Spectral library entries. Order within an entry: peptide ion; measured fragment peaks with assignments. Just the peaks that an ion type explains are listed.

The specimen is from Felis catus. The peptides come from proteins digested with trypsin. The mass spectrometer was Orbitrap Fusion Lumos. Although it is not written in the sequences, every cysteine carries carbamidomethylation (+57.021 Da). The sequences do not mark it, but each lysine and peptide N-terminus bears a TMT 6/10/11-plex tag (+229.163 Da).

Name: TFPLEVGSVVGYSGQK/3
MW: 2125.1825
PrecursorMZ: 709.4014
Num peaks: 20
102.055 7 imm E
120.080 9 imm F
136.075 15 imm Y
230.169 49 intact tag
376.275 100 y1
478.284 19 b2
504.333 12 y2
561.354 36 y3
648.386 31 y4
688.421 26 b4
811.446 20 y5
817.463 91 b5
868.470 56 y6
916.532 15 b6
967.536 26 y7
973.552 12 b7
1042.572 46 b8-H2O
1060.585 28 b8
1159.650 8 b9
1297.736 18 b11-H2O
Probability: 99%

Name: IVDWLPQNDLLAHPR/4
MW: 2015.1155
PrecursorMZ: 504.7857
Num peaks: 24
110.070 9 imm H
159.091 17 imm W
175.118 25 y1
230.168 19 intact tag
272.170 24 y2
315.258 8 a1
343.252 20 b1
409.227 15 y3
414.325 7 a2
442.319 12 b2
455.187 14 int. PQND
480.264 31 y4
523.277 9 y9-H2O²⁺
532.282 7 y9²⁺
557.346 100 b3
580.808 23 y10²⁺
593.347 28 y5
706.431 17 y6
715.428 11 a4
743.423 60 b4
821.453 11 y7
856.509 8 b5
935.497 43 y8
1063.552 10 y9
Probability: 99%